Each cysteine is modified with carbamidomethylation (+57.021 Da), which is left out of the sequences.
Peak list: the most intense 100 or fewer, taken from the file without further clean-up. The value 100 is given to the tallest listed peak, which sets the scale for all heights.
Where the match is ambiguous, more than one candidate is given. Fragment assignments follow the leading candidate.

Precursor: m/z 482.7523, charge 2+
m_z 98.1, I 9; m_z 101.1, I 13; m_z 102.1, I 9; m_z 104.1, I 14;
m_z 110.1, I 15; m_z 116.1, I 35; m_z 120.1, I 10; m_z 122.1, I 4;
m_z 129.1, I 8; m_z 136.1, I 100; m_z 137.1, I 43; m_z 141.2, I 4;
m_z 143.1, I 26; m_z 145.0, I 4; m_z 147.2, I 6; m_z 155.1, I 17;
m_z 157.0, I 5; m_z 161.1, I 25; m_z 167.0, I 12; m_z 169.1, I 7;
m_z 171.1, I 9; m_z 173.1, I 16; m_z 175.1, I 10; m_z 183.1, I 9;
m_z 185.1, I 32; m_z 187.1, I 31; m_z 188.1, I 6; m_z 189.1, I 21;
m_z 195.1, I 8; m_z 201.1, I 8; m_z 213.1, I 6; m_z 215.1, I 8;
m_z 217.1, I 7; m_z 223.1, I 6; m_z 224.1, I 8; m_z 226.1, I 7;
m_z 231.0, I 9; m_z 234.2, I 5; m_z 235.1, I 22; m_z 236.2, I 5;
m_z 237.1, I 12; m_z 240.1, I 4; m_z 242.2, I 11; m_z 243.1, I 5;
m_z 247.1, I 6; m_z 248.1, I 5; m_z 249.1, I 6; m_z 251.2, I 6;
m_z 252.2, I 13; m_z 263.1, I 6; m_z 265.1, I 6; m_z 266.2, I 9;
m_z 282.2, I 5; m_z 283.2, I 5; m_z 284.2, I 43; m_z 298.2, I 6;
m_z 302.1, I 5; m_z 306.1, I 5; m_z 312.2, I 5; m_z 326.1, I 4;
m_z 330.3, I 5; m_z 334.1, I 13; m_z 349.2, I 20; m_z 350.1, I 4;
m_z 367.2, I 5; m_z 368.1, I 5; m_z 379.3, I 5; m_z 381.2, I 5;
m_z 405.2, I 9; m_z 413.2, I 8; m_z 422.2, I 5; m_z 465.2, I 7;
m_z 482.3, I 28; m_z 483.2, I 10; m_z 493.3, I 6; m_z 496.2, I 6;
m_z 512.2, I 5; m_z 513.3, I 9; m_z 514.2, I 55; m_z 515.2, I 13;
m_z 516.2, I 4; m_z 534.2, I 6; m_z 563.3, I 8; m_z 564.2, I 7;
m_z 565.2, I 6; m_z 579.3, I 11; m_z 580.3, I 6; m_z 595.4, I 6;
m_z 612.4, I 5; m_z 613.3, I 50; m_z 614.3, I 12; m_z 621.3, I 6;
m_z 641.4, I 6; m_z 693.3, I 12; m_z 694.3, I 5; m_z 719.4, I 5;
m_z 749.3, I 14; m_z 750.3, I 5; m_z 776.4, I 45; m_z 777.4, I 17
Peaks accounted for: y1 185.1 | y2 284.2 | y3 413.2 | y4 514.2 | y5 613.3 | y6 776.4 | b2 189.1 | y1-H2O 167.0 | y2-H2O 266.2 | y4-H2O 496.2 | y5-H2O 595.4 | b2-H2O 171.1 | b3-H2O 334.1 | b5-H2O 534.2 | a2 161.1 | immonium Y 136.1 | y4 iso1 515.2 | y5 iso1 614.3 | y6 iso1 777.4
Leading candidate: STYVTEVR[Label:13C(6)15N(4)]
Posterior probability: 99%
Alternative assignments: none
Modifications: a heavy SILAC label on R8
Molecular formula: C35[13C]6H67N7[15N]4O15
Calculated monoisotopic mass: 963.4901 Da
Error: -0.0 ppm
Matched intensity: 39%
Bond coverage: 6 of 7
Protein's organism: Homo sapiens
Residues whose order the peaks leave open: S1-T2

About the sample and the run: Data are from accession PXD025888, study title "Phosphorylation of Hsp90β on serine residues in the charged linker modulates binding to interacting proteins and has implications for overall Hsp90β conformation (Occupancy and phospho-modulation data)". Sample species: Homo sapiens. The measurements were made on Orbitrap Fusion. Low-resolution MS/MS; allow 0.5 m/z on fragment masses.